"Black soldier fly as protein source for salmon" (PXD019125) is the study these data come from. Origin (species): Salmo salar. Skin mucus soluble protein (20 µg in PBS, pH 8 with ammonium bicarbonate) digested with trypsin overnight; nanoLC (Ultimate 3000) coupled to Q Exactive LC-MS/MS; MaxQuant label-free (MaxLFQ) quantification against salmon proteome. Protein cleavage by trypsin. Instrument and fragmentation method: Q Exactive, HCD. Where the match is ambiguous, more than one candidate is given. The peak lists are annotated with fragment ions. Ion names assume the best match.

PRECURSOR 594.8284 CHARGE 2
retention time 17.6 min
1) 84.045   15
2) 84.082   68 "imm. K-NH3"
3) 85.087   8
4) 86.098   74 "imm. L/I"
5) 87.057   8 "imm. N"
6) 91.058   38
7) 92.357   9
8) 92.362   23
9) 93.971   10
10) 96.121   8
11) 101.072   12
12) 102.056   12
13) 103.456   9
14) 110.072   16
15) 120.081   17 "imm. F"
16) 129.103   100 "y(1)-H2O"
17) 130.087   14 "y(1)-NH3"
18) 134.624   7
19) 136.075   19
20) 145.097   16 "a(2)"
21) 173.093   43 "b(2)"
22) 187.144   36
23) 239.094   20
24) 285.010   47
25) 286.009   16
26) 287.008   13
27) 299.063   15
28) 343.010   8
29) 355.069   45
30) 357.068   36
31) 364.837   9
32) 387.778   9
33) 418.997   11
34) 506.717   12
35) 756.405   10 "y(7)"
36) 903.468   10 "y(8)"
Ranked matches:
1. TALFGANPNRK | fairly confident, 90%
Modified residues: none | Calculated monoisotopic mass: 1187.6411 Da | Error: +1.0 ppm | Matched intensity: 44% | Backbone bonds with an ion: 3 of 10 | Protein: V-type proton ATPase subunit E 1-like (VATE1, B5XBK1) | Protein positions: 213-223 | Species: Salmo salar | Neutral mass: 1187.642 Da